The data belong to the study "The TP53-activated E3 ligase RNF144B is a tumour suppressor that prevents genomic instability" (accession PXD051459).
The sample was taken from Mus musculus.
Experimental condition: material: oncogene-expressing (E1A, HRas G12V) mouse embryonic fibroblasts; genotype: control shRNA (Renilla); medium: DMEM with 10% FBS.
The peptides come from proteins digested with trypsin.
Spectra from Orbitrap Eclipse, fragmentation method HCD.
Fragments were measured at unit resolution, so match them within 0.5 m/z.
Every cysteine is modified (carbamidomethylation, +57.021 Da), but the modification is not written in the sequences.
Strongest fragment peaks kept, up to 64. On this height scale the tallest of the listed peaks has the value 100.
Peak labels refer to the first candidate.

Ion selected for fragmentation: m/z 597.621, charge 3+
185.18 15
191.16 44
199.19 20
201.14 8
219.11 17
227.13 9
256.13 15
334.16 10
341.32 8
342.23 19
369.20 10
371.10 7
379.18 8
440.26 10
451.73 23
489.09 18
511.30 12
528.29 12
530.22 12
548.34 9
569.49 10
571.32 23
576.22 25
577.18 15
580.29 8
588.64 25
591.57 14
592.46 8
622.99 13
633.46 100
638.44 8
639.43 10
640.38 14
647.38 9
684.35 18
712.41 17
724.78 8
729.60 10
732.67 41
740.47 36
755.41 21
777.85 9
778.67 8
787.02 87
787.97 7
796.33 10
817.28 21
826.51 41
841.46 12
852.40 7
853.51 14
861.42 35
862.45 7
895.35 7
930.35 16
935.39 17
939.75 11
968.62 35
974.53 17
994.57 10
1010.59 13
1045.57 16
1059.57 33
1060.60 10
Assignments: a2 at 191.16, b2-H2O at 201.14, b2 at 219.11, y2-H2O at 256.13, b3 at 334.16, y3-NH3 at 371.10, y4 at 489.09, b9 2+ at 530.22, y5 at 576.22, y6 at 633.46, y13 2+ at 729.60, y7 at 732.67, y14 2+ at 787.02, b7 at 817.28, y15 2+ at 852.40, y8 at 861.42, y8 isotope at 862.45, b8 at 930.35, y9 at 974.53, y10 at 1045.57, b9 at 1059.57, b9 isotope at 1060.60
Likeliest peptide: SMDFQHAIEVGSTNVR, confident, 99%
Modified residues: none | Monoisotopic mass: 1789.8417 Da | Intensity explained: 48% | Taxon: Mus musculus | Specificity: one end was not made by the enzyme